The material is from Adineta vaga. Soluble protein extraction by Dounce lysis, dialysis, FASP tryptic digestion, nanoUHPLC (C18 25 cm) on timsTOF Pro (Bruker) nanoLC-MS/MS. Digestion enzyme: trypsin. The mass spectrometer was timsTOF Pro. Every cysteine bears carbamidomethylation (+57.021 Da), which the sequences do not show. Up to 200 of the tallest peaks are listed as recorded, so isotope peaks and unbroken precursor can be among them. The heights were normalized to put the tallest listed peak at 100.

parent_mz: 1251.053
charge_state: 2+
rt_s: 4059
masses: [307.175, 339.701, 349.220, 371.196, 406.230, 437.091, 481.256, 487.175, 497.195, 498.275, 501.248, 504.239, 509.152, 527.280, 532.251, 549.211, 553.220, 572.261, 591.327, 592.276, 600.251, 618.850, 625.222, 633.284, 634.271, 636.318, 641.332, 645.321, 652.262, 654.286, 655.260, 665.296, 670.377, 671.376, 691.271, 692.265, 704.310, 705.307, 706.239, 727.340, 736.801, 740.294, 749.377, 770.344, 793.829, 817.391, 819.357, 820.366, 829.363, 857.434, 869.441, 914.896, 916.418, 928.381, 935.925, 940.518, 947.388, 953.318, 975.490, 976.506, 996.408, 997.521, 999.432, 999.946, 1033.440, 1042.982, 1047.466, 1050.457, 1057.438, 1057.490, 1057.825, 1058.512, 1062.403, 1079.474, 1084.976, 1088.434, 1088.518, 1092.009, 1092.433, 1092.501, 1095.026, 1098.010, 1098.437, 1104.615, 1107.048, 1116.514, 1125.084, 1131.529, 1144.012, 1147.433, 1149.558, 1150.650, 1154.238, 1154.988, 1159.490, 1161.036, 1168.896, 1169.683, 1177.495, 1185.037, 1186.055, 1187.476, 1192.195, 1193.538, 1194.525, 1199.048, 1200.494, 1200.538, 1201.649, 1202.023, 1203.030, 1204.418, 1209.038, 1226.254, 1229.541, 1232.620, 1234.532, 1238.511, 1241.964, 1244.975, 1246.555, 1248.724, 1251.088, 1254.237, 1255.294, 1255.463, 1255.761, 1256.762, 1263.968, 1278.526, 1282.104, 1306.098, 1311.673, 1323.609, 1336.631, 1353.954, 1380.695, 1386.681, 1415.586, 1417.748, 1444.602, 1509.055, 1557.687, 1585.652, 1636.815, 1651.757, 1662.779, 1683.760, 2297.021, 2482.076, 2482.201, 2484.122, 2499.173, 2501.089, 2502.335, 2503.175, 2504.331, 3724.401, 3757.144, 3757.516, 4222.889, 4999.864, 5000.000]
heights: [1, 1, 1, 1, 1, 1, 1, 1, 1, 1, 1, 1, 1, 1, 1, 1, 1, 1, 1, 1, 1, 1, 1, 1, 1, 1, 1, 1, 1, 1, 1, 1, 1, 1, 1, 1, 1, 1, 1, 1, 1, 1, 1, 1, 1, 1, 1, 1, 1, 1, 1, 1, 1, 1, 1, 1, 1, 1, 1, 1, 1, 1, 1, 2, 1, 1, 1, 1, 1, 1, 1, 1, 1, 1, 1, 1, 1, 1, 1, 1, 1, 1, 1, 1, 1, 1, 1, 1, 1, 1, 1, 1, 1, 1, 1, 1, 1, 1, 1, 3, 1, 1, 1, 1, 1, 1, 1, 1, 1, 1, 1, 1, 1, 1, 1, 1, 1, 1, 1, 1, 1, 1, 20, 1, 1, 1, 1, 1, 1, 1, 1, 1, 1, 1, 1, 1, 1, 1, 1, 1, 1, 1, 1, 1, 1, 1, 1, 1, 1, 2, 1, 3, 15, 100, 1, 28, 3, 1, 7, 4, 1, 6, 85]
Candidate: IACWCKPEACHGDVLAEIADAD - low, 40%; or IACWCKPEACHGDVLAELADAD - very low, 15%
Leucine and isoleucine cannot be told apart here.
Neutral mass: 2500.091 Da
Peak identities (first sequence): 2501.089 is parent, 2297.021 is b20, 999.432 is b17(2+), 504.239 is y5, 704.310 is y7, 1088.518 is y11, 1116.514 is b9, 633.284 is y6, 691.271 is b5, 916.418 is b7, 817.391 is y8, 1047.466 is b18-NH3(2+), 1194.525 is y21(2+), 819.357 is b6, 1585.652 is b13